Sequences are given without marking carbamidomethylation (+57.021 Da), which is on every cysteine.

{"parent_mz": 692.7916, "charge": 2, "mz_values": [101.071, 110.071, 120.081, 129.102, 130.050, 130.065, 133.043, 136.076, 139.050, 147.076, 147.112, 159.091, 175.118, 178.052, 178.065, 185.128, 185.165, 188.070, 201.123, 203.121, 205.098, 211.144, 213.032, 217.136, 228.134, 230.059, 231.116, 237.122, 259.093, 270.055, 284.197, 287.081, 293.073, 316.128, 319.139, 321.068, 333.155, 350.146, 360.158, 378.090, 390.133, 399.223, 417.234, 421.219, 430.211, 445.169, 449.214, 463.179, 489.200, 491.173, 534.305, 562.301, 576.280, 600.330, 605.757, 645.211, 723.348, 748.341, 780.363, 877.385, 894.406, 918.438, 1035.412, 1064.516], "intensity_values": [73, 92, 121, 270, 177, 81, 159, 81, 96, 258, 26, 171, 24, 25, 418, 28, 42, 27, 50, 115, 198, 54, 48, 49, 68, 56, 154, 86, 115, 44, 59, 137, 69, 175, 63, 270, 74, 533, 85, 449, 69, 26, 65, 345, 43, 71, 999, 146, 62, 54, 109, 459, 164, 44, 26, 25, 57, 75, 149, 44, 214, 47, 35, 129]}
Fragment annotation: 147.076 (y1) | 333.155 (y2) | 576.280 (y4) | 723.348 (y5) | 780.363 (y6) | 894.406 (y7) | 1064.516 (y9) | 321.068 (b2) | 378.090 (b3) | 491.173 (b4) | 130.050 (y1-NH3) | 316.128 (y2-NH3) | 877.385 (y7-NH3) | 645.211 (b6-NH3) | 133.043 (a1) | 293.073 (a2) | 463.179 (a4) | 319.139 (int(NGF)) | 430.211 (int(KDW)) | 101.071 (immonium Q) | 120.081 (immonium F) | 159.091 (immonium W)
ID: CCGINGFKDWQ
Assignment confidence: confident, 99%
PTMs: only the fixed ones | Mass error: -1.0 ppm | Intensity explained: 36% | Bonds covered: 8 of 10 | Protein match: Tetraspanin (NEMVEDRAFT_v1g236446, A7RLE8) | Protein positions: 147-157 | Taxon: Nematostella vectensis | Precursor neutral mass: 1383.569 Da | Cleavage: one end was not made by the enzyme | Residues the ladder does not order: K8-D9

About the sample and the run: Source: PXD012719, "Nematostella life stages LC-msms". Sample species: Nematostella vectensis. For digestion, trypsin was used. The mass spectrometer used for acquisition was Q Exactive. The software merged each recognised isotope cluster into one peak at charge 1.